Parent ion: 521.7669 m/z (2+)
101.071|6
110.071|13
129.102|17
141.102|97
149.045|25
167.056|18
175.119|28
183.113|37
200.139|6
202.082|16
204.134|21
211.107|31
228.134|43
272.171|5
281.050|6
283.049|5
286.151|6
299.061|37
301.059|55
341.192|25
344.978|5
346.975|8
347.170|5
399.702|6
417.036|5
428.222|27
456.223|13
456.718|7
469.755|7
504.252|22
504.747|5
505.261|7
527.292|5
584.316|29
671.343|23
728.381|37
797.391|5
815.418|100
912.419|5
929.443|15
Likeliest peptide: LNSGSGVSHGK
Conf.: 99%
Modified residues: none | Mass error: -1.0 ppm | Matched intensity: 36% | Cleavages seen: 8 of 10 | Neutral mass: 1041.519 Da | Order not fixed by the main ion series: S3-G4, G10-K11
Fragment ions:
204.134: y2
341.192: y3
428.222: y4
527.292: y5
584.316: y6
671.343: y7
929.443: y10
228.134: b2
129.102: y1-H2O
797.391: y9-H2O
912.419: y10-NH3
456.223: y10-H2O++
456.718: y10-NH3++
211.107: b2-NH3
200.139: a2
202.082: internal GSG
110.071: imm H

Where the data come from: Source organism: Homo sapiens. The sample: run type: fraction series; strain: MHCC97H; material: cells; health: hepatocellular carcinoma; method: Q Exactive, data-dependent LC-MS/MS. Fragmentation type: HCD.